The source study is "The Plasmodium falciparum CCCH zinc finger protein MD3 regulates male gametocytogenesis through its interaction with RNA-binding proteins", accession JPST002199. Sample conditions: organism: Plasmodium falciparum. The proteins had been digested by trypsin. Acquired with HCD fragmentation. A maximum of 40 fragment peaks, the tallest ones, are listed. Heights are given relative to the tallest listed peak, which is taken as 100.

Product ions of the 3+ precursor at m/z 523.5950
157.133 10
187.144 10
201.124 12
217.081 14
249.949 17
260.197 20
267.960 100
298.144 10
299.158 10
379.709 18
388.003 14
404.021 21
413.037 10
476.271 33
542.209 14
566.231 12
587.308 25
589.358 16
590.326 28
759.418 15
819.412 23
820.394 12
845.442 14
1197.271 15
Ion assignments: {"y2": 260.197, "y4": 476.271, "y5": 589.358, "y7": 819.412, "b5": 587.308}
Candidate: TKDELYDDISEIK
Probability correct: 0.90
Mods: none; Formula: C68H109N15O27; Calculated monoisotopic mass: 1567.7617 Da; Mass error: +0.9 ppm; Residues whose order the peaks leave open: T1-L5, S10-E11, I12-K13